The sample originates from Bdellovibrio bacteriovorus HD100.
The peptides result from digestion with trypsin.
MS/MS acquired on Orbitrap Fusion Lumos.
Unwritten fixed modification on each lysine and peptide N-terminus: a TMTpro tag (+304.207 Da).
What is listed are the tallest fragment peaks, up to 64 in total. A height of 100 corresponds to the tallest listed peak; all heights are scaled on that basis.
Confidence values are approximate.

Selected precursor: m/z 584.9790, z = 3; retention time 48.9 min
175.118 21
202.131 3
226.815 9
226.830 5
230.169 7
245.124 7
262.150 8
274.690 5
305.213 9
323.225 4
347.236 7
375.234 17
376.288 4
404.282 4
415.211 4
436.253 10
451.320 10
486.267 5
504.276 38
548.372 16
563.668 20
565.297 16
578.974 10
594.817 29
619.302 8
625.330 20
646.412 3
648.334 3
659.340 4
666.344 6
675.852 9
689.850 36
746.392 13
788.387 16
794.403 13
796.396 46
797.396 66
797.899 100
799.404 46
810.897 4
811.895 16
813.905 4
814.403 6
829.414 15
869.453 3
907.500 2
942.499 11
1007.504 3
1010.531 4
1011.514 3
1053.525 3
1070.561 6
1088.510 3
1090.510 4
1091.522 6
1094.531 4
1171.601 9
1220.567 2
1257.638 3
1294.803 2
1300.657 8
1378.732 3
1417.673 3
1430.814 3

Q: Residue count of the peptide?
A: 12 residues in total.

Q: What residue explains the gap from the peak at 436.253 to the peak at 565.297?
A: Peak-to-peak difference 129.044; matches glutamate (E), residue mass 129.043.

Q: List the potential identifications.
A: METQIRADEISR
Conf.: 99%

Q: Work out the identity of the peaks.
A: 175.118 is y1, 262.150 is y2, 375.234 is y3, 504.276 is y4, 619.302 is y5, 594.817 is y10++, 659.340 is y11++, 436.253 is b1, 565.297 is b2, 666.344 is b3, 794.403 is b4, 625.330 is b8++, 689.850 is b9++, 746.392 is b10++, 245.124 is y2-NH3, 486.267 is y4-H2O, 829.414 is y7-NH3, 415.211 is y7-NH3++, 942.499 is y8-NH3, 1070.561 is y9-NH3, 1171.601 is y10-NH3, 1300.657 is y11-NH3, 648.334 is b3-H2O, 578.974 is precursor-H2O+++, 305.213 is intact tag